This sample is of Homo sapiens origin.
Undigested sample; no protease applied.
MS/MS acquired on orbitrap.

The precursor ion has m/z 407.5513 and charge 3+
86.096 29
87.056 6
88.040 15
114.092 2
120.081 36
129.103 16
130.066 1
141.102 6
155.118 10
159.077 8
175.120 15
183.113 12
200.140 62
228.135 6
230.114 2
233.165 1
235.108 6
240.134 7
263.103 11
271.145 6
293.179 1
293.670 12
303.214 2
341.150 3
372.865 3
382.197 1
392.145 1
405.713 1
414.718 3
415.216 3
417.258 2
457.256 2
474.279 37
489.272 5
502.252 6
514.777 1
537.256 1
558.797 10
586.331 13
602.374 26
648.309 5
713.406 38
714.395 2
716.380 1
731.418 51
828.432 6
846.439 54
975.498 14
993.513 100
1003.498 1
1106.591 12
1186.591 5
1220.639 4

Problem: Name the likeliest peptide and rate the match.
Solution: NIFDEKGNKR
Confidence: very strong, 99%

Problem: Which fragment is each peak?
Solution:
- imm(L/I), 86.096
- a1, 87.056
- imm(D), 88.040
- imm(F), 120.081
- y1, 175.120
- a2, 200.140
- b2, 228.135
- internal-FD-CO, 235.108
- internal-FD, 263.103
- y5-NH3 2+, 293.179
- y2, 303.214
- internal-FDE, 392.145
- y7-H2O 2+, 414.718
- y7-NH3 2+, 415.216
- y3, 417.258
- y4-NH3, 457.256
- y4, 474.279
- y5, 602.374
- y6-H2O, 713.406
- y6-NH3, 714.395
- y6, 731.418
- y7-H2O, 828.432
- y7, 846.439
- y8-H2O, 975.498
- y8, 993.513
- y9, 1106.591
- p, 1220.639

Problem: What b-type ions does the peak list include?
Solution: b2.

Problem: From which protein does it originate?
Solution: Cell cycle progression protein 1 (CCPG1, Q9ULG6), residues 542 to 551.

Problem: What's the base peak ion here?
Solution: m/z 993.513 is labelled y8, which refers to the last 8 residues (FDEKGNKR), charge 1+.

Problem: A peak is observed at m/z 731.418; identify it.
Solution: m/z: 731.418 | Ion: y6 | Description: the last 6 residues (EKGNKR), charge 1+